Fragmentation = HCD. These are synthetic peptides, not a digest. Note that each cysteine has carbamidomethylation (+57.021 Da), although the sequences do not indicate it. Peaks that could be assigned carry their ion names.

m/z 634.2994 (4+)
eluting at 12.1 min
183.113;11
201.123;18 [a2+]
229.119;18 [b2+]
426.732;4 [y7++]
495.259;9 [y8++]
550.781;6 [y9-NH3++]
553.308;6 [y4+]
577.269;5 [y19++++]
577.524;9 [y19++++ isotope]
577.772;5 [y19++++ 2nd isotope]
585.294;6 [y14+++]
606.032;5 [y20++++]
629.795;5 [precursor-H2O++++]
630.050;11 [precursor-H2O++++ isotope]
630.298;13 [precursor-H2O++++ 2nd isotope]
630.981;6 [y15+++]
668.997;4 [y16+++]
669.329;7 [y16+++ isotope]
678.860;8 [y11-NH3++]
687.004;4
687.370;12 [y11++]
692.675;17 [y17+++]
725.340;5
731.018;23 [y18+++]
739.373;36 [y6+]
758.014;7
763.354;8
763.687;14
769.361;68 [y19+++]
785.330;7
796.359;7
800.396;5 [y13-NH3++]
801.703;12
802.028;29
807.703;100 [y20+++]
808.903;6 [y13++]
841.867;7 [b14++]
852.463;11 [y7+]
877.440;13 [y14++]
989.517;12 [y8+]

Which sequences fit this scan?
LDDDANHHQDQKQHIGEKSYR
Match probability: 99%